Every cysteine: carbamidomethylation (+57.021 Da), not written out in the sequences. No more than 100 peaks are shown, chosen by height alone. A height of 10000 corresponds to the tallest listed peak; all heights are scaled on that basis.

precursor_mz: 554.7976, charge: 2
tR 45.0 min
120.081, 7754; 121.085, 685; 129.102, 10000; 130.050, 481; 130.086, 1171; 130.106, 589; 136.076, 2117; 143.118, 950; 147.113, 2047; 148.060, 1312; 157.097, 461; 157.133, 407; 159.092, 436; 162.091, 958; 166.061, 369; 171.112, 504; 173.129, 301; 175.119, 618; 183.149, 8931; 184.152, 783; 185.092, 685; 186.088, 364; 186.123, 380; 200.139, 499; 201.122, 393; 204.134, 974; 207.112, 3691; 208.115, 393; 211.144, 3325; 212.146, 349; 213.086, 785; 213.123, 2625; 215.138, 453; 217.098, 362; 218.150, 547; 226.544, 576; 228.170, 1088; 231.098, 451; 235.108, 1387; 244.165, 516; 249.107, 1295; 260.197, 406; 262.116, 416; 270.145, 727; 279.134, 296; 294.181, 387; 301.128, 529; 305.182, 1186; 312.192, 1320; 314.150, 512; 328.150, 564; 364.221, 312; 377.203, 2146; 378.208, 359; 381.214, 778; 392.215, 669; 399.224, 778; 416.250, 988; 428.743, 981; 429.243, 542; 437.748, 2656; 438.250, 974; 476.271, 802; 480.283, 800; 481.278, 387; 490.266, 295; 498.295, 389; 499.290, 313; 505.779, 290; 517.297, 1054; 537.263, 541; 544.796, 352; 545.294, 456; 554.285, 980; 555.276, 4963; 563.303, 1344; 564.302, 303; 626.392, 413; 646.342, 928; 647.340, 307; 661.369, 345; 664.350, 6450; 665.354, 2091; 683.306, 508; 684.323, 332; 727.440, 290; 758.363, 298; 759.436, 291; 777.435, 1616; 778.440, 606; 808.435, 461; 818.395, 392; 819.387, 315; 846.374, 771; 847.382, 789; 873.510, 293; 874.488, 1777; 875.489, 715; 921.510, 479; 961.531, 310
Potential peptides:
#1 FSPITSVKTE (99%)
Modified residues: none
Molecular formula: C50H81N11O17
Theoretical neutral mass: 1107.5812 Da
Precursor mass error: -0.5 ppm
Matched intensity: 42%
Bonds covered: 8 of 9
Organism: Fervidobacterium pennivorans
Peptide ends: one end was not made by the enzyme
Order not fixed by the main ion series: F1-S2
Marked peaks: Imm-F (120.08), Imm-F isotope (121.09), y1-H2O (130.05), y1 (148.06), a2 (207.11), a2 isotope (208.12), b2-H2O (217.10), y2-H2O (231.10), b2 (235.11), y2 (249.11), int. PIT-H2O (294.18), int. PIT (312.19), b3-H2O (314.15), y3 (377.20), y3 isotope (378.21), int. SPIT (399.22), int. TSVK (416.25), y8-H2O²⁺ (428.74), y8-H2O²⁺ isotope (429.24), y8²⁺ (437.75), y8²⁺ isotope (438.25), y4 (476.27), int. PITSV (498.30), y5-H2O (545.29), y5 (563.30), y5 isotope (564.30), y6-H2O (646.34), y6-H2O isotope (647.34), y6 (664.35), y6 isotope (665.35), y7 (777.44), y7 isotope (778.44), y8 (874.49), y8 isotope (875.49), b9 (961.53)

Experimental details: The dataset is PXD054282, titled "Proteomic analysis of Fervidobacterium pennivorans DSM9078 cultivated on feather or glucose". Material from Fervidobacterium pennivorans DSM 9078 was analysed. The sample: strain: DSM 9078; genome: CP003260. The proteins underwent trypsin digestion. The instrument was Orbitrap Exploris 480.